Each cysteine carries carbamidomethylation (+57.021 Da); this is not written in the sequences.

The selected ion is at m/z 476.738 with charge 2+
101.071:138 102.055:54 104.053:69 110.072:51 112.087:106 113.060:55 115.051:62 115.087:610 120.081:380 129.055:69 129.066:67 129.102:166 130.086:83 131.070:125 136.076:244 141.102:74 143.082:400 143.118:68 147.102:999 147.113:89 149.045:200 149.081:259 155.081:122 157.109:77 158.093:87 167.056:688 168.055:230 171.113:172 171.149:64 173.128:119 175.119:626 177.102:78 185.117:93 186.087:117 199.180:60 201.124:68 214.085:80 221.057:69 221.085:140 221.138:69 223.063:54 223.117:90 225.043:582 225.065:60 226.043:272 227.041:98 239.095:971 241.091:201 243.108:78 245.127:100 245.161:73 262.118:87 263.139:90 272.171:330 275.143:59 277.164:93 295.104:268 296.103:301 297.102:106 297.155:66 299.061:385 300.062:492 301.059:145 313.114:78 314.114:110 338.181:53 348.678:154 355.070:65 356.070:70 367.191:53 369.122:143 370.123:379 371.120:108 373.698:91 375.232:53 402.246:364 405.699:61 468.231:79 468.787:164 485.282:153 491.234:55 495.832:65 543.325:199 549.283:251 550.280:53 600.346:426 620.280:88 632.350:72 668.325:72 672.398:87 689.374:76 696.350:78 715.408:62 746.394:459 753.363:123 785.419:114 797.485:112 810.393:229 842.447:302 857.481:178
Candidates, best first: {"AAGGFM(ox)GGIR": "99%"}
Mods: oxidation on M6
Chemical formula: C40H65N13O12S
Theoretical neutral mass: 951.4596 Da
Bonds covered: 5 of 9
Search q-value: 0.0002
Taxon: Chlamydomonas reinhardtii
Measured neutral mass: 951.461 Da
Annotation:
y1: 175.119
a2: 115.087
y8-CH4SO: 746.394
b2: 143.082
F immonium: 120.081
y4: 402.246
y5: 549.283
y8: 810.393
y6++: 348.678
y5-CH4SO: 485.282
internal-AGG: 186.087
R-NH3 immonium: 112.087
y8-CH4SO++: 373.698
y1-NH3: 158.093
internal-GGF: 262.118
y6: 696.350
y1-H2O: 157.109
y7-CH4SO: 689.374
y6-CH4SO: 632.350
M immonium: 104.053
y8++: 405.699
y5++: 275.143

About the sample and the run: The biological material was derived from Chlamydomonas reinhardtii. The study asks how different transition zone proteins control the protein composition of cilia in Chlamydomonas reinhardtii. Cilia were isolated from wild type and three transition zone mutants (tctn1, cep290, nphp4) and profiled by label-free proteomics. Recorded for this sample: strain: 21gr (CC-1690, mt+); genotype: wild type; material: cilia. For digestion, trypsin was used. Instrument: Q Exactive HF (fragmentation by HCD).